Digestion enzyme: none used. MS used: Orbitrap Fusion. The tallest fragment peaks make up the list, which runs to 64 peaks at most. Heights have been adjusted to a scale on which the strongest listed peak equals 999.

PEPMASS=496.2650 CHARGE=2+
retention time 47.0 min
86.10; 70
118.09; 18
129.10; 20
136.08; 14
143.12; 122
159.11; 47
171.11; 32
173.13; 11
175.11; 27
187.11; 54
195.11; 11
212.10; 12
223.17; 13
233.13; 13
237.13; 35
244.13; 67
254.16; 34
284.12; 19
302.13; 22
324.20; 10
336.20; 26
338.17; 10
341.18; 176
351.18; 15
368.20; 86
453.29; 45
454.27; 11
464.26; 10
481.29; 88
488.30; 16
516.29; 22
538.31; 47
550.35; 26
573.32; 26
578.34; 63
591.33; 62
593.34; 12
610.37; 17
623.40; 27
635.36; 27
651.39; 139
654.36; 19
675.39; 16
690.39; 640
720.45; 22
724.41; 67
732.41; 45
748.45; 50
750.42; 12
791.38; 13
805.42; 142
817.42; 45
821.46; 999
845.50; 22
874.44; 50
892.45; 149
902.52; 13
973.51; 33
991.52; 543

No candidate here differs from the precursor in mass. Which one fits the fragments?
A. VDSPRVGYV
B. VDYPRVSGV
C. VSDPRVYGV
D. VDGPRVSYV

C; VSDPRVYGV. Counting the matched b and y ions gives 8 for A, 5 for B, 12 for C and 3 for D.

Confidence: 99%
Fragment annotation: 690.39 y6 | 991.52 p | 892.45 y8 | 805.42 y7 | 187.11 b2 | 874.44 b8 | 159.11 a2 | 817.42 b7 | 175.11 y2 | 573.32 PRVYG internal | 302.13 b3 | 516.29 PRVY internal | 284.12 b3-H2O | 654.36 b6 | 118.09 y1 | 136.08 imm(Y) | 593.34 y5 | 338.17 y3
Probably co-isolated: GLPNRLPPGA, 2+, precursor 496.29. Ions: 171.11 b2 | 244.13 y3 | 341.18 y4 | 454.27 y5 | 538.31 b5 | 610.37 y6 | 651.39 b6 | 724.41 y7 | 748.45 b7 | 821.46 y8 | 845.50 b8 | 902.52 b9